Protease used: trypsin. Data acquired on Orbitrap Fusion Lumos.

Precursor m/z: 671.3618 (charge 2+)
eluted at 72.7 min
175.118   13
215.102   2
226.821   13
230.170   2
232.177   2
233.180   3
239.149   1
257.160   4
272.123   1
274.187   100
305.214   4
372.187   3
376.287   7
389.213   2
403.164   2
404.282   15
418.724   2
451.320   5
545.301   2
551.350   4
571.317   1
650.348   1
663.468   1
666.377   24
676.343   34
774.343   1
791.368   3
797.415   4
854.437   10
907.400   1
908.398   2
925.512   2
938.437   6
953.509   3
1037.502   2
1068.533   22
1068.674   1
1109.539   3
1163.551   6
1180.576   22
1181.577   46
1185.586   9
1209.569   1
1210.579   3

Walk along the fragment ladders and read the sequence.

The 2+ precursor ion, m/z 671.3618, has neutral mass 1340.709 Da.

Starting from water plus a proton (19.018), the y series reads from the C-terminus:
y1 175.118: +156.100 = R
y2 274.187: +99.069 = V
y3 389.213: +115.026 = D
y ion 545.301: +156.088 = possibly R, or G + V
y ion 676.343: +131.042 = M
y ion 791.368: +115.025 = D
y ion 938.437: +147.069 = F
Going from the last y ion to the whole peptide (MH+): 403.28 = V with the terminal +304.21

From a start of one proton (1.007), the b ions read from the N-terminal end:
b1 404.282: +403.275 = V with the terminal +304.21
b2 551.350: +147.068 = F
b3 666.377: +115.027 = D
b4 797.415: +131.038 = M
b5 854.437: +57.022 = G
b6 953.509: +99.072 = V
b7 1068.533: +115.024 = D
Delta mass, final b ion to full peptide (MH+ minus water): 255.17 = possibly R + V

This spectrum was matched to [TMTpro]-VFDMGVDVR, which has a computed mass of 1340.708 Da.

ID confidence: very strong, 99%
Peaks accounted for: y(1)+ (175.118), internal VD (215.102), y(2)-NH3+ (257.160), internal GVD (272.123), y(2)+ (274.187), tag ion (305.214), y(3)-NH3+ (372.187), a(1)+ (376.287), y(3)+ (389.213), internal DMGV (403.164), b(1)+ (404.282), y(5)+ (545.301), b(2)+ (551.350), b(3)+ (666.377), y(6)+ (676.343), y(7)-NH3+ (774.343), y(7)+ (791.368), b(4)+ (797.415), b(5)+ (854.437), a(6)+ (925.512), y(8)+ (938.437), b(6)+ (953.509), b(7)+ (1068.533)